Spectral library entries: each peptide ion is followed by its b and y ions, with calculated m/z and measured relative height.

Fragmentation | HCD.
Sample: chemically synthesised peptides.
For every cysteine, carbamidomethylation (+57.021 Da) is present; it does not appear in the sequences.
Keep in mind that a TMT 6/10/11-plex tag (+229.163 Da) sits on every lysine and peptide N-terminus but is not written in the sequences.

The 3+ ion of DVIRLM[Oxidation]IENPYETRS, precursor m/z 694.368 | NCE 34
106.050 1 y(1)
262.151 3 y(2)
345.197 29 b(1)
357.229 21 b(4)²⁺
363.199 78 y(3)
376.682 7 y(6)²⁺
413.771 3 b(5)²⁺
444.266 16 b(2)
487.289 5 b(6)²⁺
492.241 9 y(4)
543.831 2 b(7)²⁺
557.350 14 b(3)
608.352 13 b(8)²⁺
665.374 100 b(9)²⁺
713.900 7 b(10)²⁺
752.357 41 y(6)
795.432 10 b(11)²⁺
819.419 2 y(13)²⁺
859.953 15 b(12)²⁺
866.400 30 y(7)
868.954 5 y(14)²⁺
910.477 5 b(13)²⁺
995.443 13 y(8)
1108.527 8 y(9)
1329.740 2 b(9)

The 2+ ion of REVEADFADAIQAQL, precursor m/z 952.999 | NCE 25
260.160 14 y(2)
331.198 8 y(3)
386.271 3 b(1)
459.256 12 y(4)
515.314 3 b(2)
572.340 3 y(5)
574.301 3 b(8)²⁺
614.382 2 b(3)
631.814 65 b(9)²⁺
643.377 4 y(6)
667.333 53 b(10)²⁺
723.875 33 b(11)²⁺
743.425 6 b(4)
787.904 100 b(12)²⁺
814.462 5 b(5)
823.423 63 b(13)²⁺
887.452 79 b(14)²⁺
929.489 30 b(6)
976.510 5 y(9)
1076.557 3 b(7)
1147.594 6 b(8)
1262.621 22 b(9)
1333.659 13 b(10)
1446.743 24 b(11)
1574.801 8 b(12)
1645.838 7 b(13)

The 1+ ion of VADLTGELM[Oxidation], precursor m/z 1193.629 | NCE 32
166.053 2 y(1)
279.137 4 y(2)
329.239 24 b(1)
400.276 16 b(2)
515.303 100 b(3)
566.249 1 y(5)
628.387 42 b(4)
729.434 40 b(5)
786.456 21 b(6)
915.498 90 b(7)
1028.583 44 b(8)